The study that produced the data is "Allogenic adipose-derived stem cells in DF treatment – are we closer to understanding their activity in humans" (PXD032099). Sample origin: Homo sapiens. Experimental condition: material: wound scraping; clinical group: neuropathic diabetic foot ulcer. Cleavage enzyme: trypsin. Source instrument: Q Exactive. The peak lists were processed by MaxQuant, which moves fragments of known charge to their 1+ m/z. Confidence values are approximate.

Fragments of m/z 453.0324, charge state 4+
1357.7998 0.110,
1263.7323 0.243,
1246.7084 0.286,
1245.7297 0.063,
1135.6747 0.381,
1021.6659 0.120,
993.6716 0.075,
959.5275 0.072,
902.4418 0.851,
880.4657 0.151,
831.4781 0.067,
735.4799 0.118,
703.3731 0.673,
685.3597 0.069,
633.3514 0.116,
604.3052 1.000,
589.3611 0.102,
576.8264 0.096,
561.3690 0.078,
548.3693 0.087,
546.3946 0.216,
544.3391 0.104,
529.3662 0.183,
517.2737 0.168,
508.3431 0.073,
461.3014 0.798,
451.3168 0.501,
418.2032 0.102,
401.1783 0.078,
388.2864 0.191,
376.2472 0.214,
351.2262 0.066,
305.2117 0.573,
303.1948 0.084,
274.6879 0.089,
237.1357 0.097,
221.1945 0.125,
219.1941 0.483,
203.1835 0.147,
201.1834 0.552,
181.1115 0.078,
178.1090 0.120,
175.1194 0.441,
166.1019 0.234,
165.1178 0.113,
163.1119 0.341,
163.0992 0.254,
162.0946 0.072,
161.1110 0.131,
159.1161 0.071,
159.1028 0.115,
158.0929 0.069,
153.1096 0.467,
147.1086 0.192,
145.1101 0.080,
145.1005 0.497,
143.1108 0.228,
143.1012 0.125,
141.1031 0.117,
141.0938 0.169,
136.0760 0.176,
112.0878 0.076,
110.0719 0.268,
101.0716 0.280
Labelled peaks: 175.1194 [y1+] | 418.2032 [y3+] | 517.2737 [y4+] | 604.3052 [y5+] | 703.3731 [y6+] | 1135.6747 [y7+] | 1263.7323 [y8+] | 546.3946 [b2+] | 158.0929 [y1-NH3+] | 401.1783 [y3-NH3+] | 685.3597 [y6-H2O+] | 1245.7297 [y8-H2O+] | 1246.7084 [y8-NH3+] | 529.3662 [b2-NH3+] | 993.6716 [internal K(itraq8)QK(itraq8)] | 101.0716 [Q immonium] | 112.0878 [R-NH3 immonium] | 305.2117 [cleaved tag]
Candidate: LK(itraq8)QK(itraq8)VSVNER
ID confidence: secure
Lower-ranked matches: none in contention
Calculated mass: 1808.1093 Da
Cleavages seen: 7 of 9
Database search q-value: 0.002
Protein match: Haptoglobin (HP, P00738)
Position in protein: 252-261
Species: Homo sapiens
Precursor neutral mass: 1808.100 Da
Stretches of unproven order: L1-K2, N8-E9